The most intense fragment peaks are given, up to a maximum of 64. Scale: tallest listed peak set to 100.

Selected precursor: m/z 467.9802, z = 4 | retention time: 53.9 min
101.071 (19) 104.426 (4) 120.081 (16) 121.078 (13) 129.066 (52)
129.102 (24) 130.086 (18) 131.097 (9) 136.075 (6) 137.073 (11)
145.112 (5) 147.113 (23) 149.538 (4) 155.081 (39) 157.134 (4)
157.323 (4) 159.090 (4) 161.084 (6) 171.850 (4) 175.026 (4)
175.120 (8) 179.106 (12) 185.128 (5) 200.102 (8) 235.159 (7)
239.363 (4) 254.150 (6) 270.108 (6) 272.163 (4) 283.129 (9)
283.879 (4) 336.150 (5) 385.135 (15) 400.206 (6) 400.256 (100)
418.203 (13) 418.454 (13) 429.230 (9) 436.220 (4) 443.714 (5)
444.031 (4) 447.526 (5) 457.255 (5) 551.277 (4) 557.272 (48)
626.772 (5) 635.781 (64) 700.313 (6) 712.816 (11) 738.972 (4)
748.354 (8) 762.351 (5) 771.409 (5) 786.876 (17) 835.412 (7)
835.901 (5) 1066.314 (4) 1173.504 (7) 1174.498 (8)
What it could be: {"AGAPGDDDKEIERDPGVK": "90%"}
Molecular formula: C77H125N23O31; Monoisotopic mass: 1867.8912 Da; Matched intensity: 57%; Source protein: Uncharacterized protein (LOC112291940, A0A2K1JHR3); Protein's organism: Physcomitrium patens; Precursor neutral mass: 1867.892 Da; Order taken from the database: A1-G2, G5-D7, D8-E10, I11-D14, P15-V17
Peaks accounted for: 400.256: y4 | 129.066: b2 | 557.272: y15+++ | 155.081: int. PG | 129.102: y1-H2O | 147.113: y1 | 101.071: a2 | 130.086: y1-NH3 | 786.876: y14++ | 385.135: int. PGDD | 418.203: y15++++ | 418.454: y15++++ M+1 | 429.230: y11+++ | 200.102: b3 | 835.412: y15++ | 270.108: int. PGD | 254.150: int. PGV | 457.255: y8++

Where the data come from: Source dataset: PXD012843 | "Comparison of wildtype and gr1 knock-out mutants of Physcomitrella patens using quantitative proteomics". The sample derives from Physcomitrium patens. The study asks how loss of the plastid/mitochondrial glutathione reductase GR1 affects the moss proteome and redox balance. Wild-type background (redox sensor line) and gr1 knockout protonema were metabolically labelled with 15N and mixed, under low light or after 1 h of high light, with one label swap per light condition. Recorded for this sample: material: protonema; treatment: low light; mixed genotypes: wild type background (plastid roGFP2 sensor line) and gr1 knockout. Proteins were digested with trypsin. Acquisition details: instrument Q Exactive, fragmentation HCD.